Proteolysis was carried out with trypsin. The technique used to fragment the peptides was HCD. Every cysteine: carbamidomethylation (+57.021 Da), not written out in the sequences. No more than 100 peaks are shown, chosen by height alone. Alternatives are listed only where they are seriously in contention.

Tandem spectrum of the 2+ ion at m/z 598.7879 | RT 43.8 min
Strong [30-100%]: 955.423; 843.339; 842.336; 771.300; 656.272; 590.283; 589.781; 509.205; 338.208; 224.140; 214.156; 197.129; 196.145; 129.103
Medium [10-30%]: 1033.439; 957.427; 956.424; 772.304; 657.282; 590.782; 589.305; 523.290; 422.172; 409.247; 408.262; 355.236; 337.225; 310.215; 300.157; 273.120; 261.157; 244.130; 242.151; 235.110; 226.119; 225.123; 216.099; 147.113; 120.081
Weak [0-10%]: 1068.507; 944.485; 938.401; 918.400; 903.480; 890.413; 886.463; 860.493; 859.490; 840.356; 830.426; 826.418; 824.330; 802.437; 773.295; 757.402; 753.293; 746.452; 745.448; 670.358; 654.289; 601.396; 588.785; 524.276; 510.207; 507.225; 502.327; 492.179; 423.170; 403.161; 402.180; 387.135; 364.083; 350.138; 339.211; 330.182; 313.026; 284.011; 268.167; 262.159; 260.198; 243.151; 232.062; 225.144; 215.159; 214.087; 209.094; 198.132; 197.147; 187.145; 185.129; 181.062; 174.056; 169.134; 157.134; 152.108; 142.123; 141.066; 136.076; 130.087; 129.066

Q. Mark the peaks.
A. F immonium at 120.08, y1-18 at 129.10, y1-17 at 130.09, y1 at 147.11, internal LA-28 at 157.13, internal LA at 185.13, a2 at 214.16, a2 M+1 at 215.16, b2-18 at 224.14, b2-17 at 225.12, b2-18 M+1 at 225.14, internal FS at 235.11, b2 at 242.15, y2-18 at 244.13, internal LAD at 300.16, b3-18 at 337.23, b3-17 at 338.21, b3-17 M+1 at 339.21, internal DFS at 350.14, b3 at 355.24, b4-18 at 408.26, b4-17 at 409.25, y3 at 422.17, y4-17 at 492.18, y4 at 509.21, y4 M+1 at 510.21, b5-18 at 523.29, b5-17 at 524.28, p-18^2 at 589.78, p-18^2 M+1 at 590.28, p-18^2 M+2 at 590.78, y5 at 656.27, b6-18 at 670.36, y6-18 at 753.29, y6 at 771.30, y6 M+1 at 772.30, y7-18 at 824.33, y7 at 842.34, y7 M+1 at 843.34, b8-17 at 918.40, y8-17 at 938.40, y8 at 955.42, y8 M+1 at 956.42, y8 M+2 at 957.43, b9-17 at 1033.44, y9 at 1068.51

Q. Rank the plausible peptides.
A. QLLADFSCN[Deamidated]K (0.99)